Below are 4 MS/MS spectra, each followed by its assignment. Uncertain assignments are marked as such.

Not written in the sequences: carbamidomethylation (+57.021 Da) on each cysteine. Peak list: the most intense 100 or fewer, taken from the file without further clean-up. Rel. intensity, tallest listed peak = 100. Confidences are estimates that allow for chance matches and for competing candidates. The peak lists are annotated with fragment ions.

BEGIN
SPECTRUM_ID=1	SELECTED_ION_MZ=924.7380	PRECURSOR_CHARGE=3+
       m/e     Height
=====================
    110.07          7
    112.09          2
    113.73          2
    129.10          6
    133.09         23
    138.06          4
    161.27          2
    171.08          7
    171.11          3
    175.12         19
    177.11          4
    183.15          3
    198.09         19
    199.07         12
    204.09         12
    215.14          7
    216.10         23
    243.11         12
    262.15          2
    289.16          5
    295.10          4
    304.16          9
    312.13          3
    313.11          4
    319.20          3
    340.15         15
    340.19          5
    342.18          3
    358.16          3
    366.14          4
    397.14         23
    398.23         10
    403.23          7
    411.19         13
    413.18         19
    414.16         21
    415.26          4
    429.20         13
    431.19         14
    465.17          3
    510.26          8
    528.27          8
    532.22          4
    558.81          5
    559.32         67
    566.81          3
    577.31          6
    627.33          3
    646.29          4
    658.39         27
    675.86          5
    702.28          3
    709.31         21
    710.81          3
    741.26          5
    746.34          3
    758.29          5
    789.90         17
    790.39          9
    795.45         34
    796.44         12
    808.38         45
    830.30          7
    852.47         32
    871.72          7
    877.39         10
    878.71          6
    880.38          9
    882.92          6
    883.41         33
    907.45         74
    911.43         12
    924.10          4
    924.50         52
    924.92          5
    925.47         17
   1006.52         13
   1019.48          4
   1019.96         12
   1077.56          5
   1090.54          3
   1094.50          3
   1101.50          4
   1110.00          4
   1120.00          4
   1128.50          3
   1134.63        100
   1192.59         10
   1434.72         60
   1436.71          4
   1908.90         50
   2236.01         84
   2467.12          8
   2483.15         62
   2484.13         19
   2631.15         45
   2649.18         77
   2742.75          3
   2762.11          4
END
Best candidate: no reliable match
Observed mass: 2771.192 Da

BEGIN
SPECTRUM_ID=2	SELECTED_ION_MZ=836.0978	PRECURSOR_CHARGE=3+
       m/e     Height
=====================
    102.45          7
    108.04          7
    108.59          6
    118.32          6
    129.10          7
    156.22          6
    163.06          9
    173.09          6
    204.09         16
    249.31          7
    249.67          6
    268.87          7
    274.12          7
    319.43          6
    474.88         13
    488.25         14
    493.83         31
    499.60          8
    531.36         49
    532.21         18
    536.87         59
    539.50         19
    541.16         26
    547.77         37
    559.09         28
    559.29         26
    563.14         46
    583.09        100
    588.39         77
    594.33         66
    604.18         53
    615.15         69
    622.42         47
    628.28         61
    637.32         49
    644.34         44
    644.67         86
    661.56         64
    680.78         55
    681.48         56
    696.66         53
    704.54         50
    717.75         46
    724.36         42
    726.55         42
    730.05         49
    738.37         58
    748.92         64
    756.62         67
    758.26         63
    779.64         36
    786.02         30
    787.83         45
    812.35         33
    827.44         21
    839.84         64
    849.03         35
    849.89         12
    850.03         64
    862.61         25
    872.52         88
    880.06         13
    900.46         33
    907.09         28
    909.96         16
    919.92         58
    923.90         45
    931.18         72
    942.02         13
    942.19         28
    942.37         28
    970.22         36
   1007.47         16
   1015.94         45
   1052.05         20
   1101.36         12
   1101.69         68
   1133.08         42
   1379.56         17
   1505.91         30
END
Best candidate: no peptide assigned
Observed mass: 2505.272 Da

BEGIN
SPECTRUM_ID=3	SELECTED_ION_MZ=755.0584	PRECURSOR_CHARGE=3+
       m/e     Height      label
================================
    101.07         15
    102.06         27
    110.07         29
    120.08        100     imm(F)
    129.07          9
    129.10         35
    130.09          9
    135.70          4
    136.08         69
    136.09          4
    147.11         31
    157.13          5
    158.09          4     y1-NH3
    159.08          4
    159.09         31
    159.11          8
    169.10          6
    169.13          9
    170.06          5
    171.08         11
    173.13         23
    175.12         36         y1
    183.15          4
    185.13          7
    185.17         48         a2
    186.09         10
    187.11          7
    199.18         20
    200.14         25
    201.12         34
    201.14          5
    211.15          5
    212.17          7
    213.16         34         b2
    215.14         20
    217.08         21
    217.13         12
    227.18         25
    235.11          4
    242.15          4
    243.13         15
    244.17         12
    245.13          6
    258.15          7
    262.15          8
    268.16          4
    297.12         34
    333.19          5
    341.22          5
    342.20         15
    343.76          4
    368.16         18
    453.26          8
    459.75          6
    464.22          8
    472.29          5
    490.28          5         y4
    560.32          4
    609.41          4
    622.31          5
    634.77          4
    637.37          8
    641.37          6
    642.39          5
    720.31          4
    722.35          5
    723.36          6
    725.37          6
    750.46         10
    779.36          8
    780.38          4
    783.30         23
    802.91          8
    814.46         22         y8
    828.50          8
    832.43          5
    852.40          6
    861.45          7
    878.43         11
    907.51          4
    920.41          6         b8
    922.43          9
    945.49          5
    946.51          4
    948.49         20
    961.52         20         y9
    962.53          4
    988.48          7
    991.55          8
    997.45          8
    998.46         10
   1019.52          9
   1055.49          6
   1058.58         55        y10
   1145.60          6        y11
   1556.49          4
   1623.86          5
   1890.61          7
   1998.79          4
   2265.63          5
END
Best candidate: IVFLDCDGVVSPFGGPLFAPR (probable, 90%)
Modifications: only the fixed ones; Theoretical neutral mass: 2262.1507 Da; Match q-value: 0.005; Protein: FCP1 homology domain-containing protein (Tb10.389.1370, Q389A7); Protein's organism: Trypanosoma brucei; Observed mass: 2262.153 Da

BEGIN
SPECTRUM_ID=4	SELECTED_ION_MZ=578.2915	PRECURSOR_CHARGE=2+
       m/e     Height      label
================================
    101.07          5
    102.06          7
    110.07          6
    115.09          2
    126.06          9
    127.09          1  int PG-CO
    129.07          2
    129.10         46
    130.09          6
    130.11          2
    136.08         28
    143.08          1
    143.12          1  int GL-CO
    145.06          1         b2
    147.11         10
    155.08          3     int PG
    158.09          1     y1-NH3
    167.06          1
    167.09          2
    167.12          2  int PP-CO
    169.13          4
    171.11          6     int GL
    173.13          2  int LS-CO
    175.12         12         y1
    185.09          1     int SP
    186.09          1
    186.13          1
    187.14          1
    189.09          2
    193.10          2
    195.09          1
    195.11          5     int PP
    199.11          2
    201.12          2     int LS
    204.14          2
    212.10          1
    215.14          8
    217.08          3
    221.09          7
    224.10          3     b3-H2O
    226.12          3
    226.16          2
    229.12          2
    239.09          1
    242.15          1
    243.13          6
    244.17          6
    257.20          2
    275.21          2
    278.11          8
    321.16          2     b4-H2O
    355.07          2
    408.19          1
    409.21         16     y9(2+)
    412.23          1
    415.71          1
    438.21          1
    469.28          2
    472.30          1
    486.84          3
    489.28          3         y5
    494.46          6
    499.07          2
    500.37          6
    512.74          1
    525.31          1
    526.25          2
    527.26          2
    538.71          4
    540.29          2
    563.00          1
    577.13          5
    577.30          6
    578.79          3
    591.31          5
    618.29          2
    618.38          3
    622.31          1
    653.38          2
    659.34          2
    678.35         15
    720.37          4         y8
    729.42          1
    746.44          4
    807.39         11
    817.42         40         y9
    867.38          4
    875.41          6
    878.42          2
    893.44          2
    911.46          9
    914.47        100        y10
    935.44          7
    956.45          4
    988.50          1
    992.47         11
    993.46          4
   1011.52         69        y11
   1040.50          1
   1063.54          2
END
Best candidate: GSPPPGSSGGLSR (probable, 90%)
Modifications: none; Theoretical neutral mass: 1154.5680 Da; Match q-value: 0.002; Protein: Target SNARE, putative (Tb11.12.0013, Q384F0); Protein's organism: Trypanosoma brucei; Observed mass: 1154.568 Da

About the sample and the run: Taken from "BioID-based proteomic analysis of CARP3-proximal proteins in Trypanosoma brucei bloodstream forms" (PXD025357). The sample analysed here came from Trypanosoma brucei. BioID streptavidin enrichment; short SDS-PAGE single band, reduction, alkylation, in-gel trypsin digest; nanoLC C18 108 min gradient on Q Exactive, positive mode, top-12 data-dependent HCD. Proteins were cut into peptides with trypsin. Spectra were acquired on Q Exactive. Fragments with a clear isotope pattern were recalculated as singly charged ions.